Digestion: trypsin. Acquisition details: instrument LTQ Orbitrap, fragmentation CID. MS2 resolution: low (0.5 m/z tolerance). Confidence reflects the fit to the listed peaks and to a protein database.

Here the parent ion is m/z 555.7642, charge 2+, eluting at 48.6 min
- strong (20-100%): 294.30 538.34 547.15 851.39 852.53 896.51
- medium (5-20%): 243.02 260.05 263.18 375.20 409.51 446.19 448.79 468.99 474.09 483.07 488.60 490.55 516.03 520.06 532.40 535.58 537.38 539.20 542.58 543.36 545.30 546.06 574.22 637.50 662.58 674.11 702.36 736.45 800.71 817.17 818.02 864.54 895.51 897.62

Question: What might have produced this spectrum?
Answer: MQDVVEDFK
Chance of being right: 99%

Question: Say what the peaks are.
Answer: b2-17 = 243.02, b2 = 260.05, y2 = 294.30, b3 = 375.20, b4 = 474.09, y8(2+) = 490.55, y4 = 538.34, y4 isotope = 539.20, a5 = 545.30, p-18(2+) = 547.15, y5 = 637.50, b6 = 702.36, y6 = 736.45, b7 = 817.17, b7 isotope = 818.02, y7 = 851.39, y7 isotope = 852.53